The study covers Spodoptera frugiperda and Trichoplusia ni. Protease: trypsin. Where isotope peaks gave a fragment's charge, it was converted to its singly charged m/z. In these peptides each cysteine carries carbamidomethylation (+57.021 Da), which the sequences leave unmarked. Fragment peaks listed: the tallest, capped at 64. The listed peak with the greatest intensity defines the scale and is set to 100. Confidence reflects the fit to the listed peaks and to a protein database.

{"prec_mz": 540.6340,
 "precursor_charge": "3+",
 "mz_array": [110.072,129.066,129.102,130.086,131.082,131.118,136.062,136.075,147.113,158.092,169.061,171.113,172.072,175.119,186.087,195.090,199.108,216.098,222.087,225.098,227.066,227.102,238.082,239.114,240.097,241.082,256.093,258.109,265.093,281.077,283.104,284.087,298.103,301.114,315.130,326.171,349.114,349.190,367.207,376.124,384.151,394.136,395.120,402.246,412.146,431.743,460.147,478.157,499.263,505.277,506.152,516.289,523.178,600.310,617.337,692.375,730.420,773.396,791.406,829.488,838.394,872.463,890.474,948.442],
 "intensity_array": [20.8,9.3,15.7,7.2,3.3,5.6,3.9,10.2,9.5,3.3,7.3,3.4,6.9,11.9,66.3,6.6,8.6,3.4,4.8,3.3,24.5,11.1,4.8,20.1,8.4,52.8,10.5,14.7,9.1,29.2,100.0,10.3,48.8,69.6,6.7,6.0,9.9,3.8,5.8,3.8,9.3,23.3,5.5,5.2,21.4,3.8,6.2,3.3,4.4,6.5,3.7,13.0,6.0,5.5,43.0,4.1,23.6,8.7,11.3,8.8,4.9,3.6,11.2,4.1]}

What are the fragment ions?
175.119 -> y1; 402.246 -> y3; 516.289 -> y4; 617.337 -> y5; 730.420 -> y6; 829.488 -> y7; 239.114 -> b2; 367.207 -> b3; 791.406 -> b7; 890.474 -> b8; 158.092 -> y1-NH3; 499.263 -> y4-NH3; 600.310 -> y5-NH3; 773.396 -> b7-H2O; 872.463 -> b8-H2O; 326.171 -> int. PEV; 110.072 -> Imm-H

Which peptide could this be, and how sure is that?
THKPTPEVITNLNR
Certainty: 99%

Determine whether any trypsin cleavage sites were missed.
Zero missed sites.

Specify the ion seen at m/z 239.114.
For m/z 239.114, the assignment is b2: the first 2 residues (TH), charge 1+.

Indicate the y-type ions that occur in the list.
y1, y3, y4, y5, y6 and y7.